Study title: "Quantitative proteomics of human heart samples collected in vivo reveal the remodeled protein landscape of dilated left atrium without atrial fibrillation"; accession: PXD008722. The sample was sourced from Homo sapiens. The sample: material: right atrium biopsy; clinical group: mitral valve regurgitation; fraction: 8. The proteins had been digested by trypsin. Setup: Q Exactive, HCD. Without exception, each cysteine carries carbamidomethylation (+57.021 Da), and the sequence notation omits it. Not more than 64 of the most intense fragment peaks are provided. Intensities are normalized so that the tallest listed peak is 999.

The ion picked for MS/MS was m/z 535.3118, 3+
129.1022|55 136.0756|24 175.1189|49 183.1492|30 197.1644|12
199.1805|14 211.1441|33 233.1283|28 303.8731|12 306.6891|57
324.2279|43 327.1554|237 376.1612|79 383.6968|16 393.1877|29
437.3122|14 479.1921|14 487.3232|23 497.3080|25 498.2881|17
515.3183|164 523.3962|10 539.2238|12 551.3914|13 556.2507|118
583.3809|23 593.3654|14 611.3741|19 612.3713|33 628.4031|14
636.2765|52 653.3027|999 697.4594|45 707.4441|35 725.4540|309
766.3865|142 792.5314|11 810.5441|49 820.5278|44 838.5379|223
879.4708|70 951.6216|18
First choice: KVSSLPLLLPYW[+31.9898]R (confidence 0.90)
Mods: dioxidation on W12
Molecular formula: C77H122N18O19
Bond coverage: 8 of 12
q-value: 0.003
Protein match: Isoamyl acetate-hydrolyzing esterase 1 homolog (IAH1, Q2TAA2)
Protein positions: 219-231
Organism: Homo sapiens
Explained peaks: imm Y 136.08, y1+ 175.12, b2-NH3+ 211.14, b6++ 306.69, int LPL 324.23, y4++ 327.16, y2-NH3+ 376.16, y5++ 383.70, y2+ 393.19, int LPLL 437.31, int PYW[+31.9898] 479.19, a5+ 487.32, b5-H2O+ 497.31, b5-NH3+ 498.29, b5+ 515.32, y3-NH3+ 539.22, y3+ 556.25, b6+ 612.37, y4-NH3+ 636.28, y4+ 653.30, a7+ 697.46, b7-H2O+ 707.44, b7+ 725.45, y5+ 766.39, a8+ 810.54, b8-H2O+ 820.53, b8+ 838.54, y6+ 879.47, b9+ 951.62